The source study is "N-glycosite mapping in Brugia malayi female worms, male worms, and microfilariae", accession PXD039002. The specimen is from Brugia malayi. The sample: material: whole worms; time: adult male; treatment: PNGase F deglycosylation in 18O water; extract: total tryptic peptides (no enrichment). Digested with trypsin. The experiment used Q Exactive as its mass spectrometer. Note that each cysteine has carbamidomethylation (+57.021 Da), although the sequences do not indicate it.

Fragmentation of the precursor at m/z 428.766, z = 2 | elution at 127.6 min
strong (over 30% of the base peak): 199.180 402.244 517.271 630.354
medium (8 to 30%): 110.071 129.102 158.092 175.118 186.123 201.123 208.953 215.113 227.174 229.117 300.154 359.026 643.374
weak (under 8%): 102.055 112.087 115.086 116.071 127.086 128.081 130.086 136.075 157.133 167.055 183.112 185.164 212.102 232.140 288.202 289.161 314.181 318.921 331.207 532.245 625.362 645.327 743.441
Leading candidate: LIIDAVGR (very strong)
Elemental formula: C38H69N11O11 | Calculated mass: 855.5178 Da | Share of listed intensity explained: 68% | Backbone bonds with an ion: 7 of 7 | Stretches of unproven order: none
Peak assignments:
  175.118 y1+
  232.140 y2+
  331.207 y3+
  402.244 y4+
  517.271 y5+
  630.354 y6+
  743.441 y7+
  227.174 b2+
  158.092 y1-NH3+
  215.113 y2-NH3+
  314.181 y3-NH3+
  199.180 a2+
  201.123 internal ID-CO
  229.117 internal ID
  300.154 internal IDA
  112.087 imm(R-NH3)